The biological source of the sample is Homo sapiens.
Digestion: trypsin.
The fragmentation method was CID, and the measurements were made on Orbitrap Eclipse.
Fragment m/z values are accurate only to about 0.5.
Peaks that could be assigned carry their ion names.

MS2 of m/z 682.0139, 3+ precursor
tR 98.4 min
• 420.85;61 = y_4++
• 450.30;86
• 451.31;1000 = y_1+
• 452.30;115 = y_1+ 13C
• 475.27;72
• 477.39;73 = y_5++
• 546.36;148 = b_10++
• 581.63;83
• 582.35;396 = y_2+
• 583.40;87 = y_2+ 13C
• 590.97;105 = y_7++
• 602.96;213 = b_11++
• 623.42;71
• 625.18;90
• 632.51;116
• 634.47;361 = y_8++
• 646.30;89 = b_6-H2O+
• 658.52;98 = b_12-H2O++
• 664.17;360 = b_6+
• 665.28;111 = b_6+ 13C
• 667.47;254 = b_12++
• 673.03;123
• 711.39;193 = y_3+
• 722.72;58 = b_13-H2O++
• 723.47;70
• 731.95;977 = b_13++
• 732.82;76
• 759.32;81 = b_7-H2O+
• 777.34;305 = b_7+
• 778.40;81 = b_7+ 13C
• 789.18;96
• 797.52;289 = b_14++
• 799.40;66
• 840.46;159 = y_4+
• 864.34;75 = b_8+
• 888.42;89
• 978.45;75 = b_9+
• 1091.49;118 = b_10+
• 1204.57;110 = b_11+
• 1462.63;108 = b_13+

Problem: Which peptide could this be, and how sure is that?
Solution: C(cam)SDSTLLSNLLEEMK(tmtpro), very high, 99%

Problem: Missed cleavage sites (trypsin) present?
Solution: Zero.

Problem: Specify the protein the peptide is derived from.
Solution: AP-3 complex subunit delta-1 (AP3D1, O14617), residues 1133 to 1147.

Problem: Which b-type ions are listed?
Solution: b6, b7, b8, b9, b10, b11, b12, b13 and b14.